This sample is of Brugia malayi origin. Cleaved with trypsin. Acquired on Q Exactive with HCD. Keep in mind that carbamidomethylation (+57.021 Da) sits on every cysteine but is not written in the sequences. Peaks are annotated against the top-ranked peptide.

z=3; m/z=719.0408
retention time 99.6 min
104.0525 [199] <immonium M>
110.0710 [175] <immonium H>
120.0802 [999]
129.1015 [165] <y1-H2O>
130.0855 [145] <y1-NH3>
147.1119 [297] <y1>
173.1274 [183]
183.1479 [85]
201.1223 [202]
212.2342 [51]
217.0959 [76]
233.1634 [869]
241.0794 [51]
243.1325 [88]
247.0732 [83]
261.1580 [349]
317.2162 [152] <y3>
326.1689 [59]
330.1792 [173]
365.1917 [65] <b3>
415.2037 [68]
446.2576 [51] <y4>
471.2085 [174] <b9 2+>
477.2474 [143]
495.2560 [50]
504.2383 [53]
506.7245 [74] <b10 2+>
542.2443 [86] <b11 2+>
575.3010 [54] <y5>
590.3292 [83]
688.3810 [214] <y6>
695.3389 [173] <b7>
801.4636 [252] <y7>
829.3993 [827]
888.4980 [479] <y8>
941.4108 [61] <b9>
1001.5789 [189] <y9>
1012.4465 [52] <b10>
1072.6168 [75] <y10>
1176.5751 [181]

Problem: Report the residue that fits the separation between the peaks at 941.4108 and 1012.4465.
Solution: The residue matching the gap of 71.0357 is alanine (A), residue mass 71.0371.

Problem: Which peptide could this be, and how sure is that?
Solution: LNHSSGVMDAAALSLLEEGIK
Posterior probability: 99%
Also possible: none close

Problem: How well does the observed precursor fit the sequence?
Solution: m/z (calc) = 719.0403; error = +0.7 ppm.

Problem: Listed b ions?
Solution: b3, b7, b9, b10 and b11.

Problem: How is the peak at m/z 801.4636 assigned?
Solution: m/z 801.4636 is y7: the last 7 residues (LLEEGIK), charge 1+.

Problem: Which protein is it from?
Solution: BMA-PPM-1 (bma-ppm-1.a, A0A1U7F423), residues 94 to 114.